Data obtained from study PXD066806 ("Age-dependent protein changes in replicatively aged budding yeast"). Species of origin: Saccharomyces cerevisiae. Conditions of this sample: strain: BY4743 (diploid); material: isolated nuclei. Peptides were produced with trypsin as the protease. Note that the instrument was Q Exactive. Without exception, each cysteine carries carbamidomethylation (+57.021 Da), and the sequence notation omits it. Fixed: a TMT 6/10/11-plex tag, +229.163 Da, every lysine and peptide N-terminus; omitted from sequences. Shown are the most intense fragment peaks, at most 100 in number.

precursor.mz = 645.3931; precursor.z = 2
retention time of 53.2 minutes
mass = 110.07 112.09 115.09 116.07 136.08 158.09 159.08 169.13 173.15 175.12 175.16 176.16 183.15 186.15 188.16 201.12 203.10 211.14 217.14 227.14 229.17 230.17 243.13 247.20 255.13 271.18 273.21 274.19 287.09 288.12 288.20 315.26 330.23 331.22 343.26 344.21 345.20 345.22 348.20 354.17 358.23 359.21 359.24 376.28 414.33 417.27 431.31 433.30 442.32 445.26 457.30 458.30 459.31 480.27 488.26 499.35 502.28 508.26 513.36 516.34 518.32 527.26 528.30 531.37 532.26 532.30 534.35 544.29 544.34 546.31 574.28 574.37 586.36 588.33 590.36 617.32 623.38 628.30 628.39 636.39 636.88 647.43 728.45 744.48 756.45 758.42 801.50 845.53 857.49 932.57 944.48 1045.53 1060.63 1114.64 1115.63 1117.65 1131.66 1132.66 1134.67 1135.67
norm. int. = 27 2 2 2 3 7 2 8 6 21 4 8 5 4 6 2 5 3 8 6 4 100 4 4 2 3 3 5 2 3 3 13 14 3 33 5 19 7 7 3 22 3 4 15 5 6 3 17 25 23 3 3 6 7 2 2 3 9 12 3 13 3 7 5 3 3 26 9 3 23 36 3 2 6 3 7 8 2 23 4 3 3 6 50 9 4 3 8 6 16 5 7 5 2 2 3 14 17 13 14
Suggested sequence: QSTPITGK (confidence 0.99)
Modified residues: only the fixed ones
Chemical formula: C51[13C]8H102N12[15N]2O17
Calculated monoisotopic mass: 1288.7756 Da
Error: -3.1 ppm
Explained intensity: 40%
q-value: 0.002
Source protein: ATP synthase subunit beta, mitochondrial (ATP2, P00830)
Position in protein: 38-45
Taxon: Saccharomyces cerevisiae
Precursor neutral mass: 1288.772 Da
Specificity: one end was not made by the enzyme
Stretches of unproven order: none
Annotation: cleaved tag at 230.17; a1 at 330.23; b1 at 358.23; y1 at 376.28; a2 at 417.27; y2 at 433.30; b2 at 445.26; a3 at 518.32; b3-H2O at 528.30; y3 at 534.35; b3 at 546.31; precursor-H2O(2+) at 636.39; precursor-NH3(2+) at 636.88; y4 at 647.43; a5 at 728.45; y5 at 744.48; b5 at 756.45; y6 at 845.53; b6 at 857.49; y7 at 932.57